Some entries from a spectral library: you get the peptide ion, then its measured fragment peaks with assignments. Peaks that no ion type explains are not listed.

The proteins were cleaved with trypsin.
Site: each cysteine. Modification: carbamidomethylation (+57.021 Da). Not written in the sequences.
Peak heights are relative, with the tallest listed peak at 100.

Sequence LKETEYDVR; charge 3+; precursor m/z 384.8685
136.08 47 imm(Y)
175.12 17 y1
257.16 10 y2-NH3
268.14 12 y4-NH3^2+
274.19 100 y2
301.17 15 b5^2+
378.87 10 p-H2O^3+
389.22 64 y3
454.28 17 b4-H2O
472.27 7 b4
520.27 12 y8^2+
552.28 62 y4
601.33 31 b5
663.32 10 y5-H2O
664.32 2 y5-NH3
681.33 10 y5
893.43 8 y7-H2O
911.44 3 y7
Reliability: confident, 99%

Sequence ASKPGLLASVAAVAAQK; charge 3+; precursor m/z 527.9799
129.10 5 y1-H2O
130.08 3 y1-NH3
147.11 6 y1
171.11 5 internal-GL
187.11 4 internal-SV
216.13 3 internal-SK
258.15 10 y2-NH3
268.17 5 internal-PGL
275.17 6 y2
313.19 7 internal-SKP
346.21 11 y3
361.21 11 b8-NH3^2+
381.25 9 internal-PGLL
396.25 7 internal-KPGL
417.24 22 y4
453.77 6 b10-H2O^2+
454.26 7 b10-NH3^2+
516.31 33 y5
554.32 13 b6
587.35 48 y6
649.41 10 b7-H2O
658.39 100 y7
659.38 3 y7 M+1
667.40 18 b7
668.41 3 b7 M+1
738.46 12 b8
757.45 9 y8
807.46 46 b9-H2O
825.47 22 b9
826.48 4 y9-H2O
844.47 13 y9
915.51 4 y10
924.55 16 b10
995.59 11 b11
1066.60 4 b12
Reliability: confident, 99%